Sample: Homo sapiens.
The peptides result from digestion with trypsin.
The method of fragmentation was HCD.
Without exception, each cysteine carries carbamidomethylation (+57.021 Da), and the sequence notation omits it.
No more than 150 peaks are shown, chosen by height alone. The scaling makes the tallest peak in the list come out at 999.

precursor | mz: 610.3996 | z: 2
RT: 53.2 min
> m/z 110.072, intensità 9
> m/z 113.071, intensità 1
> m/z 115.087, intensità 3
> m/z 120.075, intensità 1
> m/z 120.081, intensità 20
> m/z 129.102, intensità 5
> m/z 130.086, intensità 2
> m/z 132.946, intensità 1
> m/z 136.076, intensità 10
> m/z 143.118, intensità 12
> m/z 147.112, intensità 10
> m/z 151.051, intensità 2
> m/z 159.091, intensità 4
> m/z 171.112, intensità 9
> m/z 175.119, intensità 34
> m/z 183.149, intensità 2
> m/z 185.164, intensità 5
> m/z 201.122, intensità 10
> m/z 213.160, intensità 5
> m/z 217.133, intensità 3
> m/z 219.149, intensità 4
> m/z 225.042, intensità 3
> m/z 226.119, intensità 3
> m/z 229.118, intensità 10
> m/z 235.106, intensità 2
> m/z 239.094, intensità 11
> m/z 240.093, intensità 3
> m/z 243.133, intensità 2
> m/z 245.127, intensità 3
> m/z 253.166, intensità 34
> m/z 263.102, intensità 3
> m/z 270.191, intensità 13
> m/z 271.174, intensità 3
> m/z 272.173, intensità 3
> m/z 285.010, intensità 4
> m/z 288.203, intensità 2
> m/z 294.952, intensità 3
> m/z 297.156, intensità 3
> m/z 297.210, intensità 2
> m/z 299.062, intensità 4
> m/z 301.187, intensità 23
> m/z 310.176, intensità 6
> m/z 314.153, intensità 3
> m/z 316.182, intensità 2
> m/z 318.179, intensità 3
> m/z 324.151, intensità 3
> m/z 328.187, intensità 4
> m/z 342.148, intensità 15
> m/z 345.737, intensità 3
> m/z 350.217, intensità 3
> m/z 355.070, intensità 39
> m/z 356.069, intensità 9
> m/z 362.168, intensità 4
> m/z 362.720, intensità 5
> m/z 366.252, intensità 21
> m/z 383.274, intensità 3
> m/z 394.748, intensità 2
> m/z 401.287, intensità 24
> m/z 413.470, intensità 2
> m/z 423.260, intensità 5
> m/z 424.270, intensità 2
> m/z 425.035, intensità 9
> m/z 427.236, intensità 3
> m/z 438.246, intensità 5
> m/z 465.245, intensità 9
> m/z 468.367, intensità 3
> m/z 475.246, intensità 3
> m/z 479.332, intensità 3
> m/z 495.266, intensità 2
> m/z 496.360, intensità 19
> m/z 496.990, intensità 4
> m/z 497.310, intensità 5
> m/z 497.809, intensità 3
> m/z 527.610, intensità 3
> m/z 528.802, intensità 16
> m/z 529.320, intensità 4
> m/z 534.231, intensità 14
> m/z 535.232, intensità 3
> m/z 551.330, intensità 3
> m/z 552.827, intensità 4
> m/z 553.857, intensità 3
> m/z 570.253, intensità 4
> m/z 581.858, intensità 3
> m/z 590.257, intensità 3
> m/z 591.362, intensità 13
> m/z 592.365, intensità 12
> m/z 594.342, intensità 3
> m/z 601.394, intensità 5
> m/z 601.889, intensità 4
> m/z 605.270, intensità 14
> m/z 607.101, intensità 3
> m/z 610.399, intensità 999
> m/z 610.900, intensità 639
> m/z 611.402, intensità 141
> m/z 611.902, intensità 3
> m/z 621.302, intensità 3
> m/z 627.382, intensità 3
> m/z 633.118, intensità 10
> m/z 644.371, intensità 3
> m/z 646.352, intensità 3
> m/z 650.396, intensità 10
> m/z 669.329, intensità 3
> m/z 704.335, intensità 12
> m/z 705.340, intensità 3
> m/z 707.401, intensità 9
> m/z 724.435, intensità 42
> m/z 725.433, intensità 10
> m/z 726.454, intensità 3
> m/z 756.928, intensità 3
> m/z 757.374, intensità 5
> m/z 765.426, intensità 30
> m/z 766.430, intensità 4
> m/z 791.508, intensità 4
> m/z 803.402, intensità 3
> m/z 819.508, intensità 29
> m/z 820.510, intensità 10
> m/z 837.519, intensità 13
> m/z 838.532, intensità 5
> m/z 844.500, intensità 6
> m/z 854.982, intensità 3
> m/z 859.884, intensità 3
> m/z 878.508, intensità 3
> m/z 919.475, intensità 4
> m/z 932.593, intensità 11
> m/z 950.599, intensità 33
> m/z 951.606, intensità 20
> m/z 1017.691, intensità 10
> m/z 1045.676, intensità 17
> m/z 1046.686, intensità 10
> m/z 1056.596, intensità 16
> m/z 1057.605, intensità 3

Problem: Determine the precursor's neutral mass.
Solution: 1218.785 Da, found by subtracting 1.00728 from the m/z and multiplying the difference by 2.

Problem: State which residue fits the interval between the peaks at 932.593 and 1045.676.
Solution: Observed 113.083, residue mass 113.084, matched to leucine or isoleucine (L/I).

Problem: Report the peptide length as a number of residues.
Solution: It has 10 residues.

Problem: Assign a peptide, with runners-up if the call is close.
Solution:
1) LRLLPPELLR - near certain, 99%

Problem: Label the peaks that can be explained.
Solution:
175.119: y1
253.166: b2-NH3
270.191: b2
271.174: y2-NH3
288.203: y2
297.210: b5(2+)
345.737: b6(2+)
362.720: y6(2+)
366.252: b3-NH3
383.274: b3
401.287: y3
468.367: a4
479.332: b4-NH3
496.360: b4
553.857: y9(2+)
601.394: prec-H2O(2+)
610.399: prec(2+)
610.900: prec(2+) 13C
611.402: prec(2+) 13C2
611.902: prec(2+) 13C3
627.382: y5
724.435: y6
725.433: y6 13C
791.508: a7
819.508: b7
820.510: b7 13C
837.519: y7
932.593: b8
950.599: y8
951.606: y8 13C
1045.676: b9
1046.686: b9 13C

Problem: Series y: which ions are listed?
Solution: y1, y2, y3, y5, y6, y7, y8 and y9.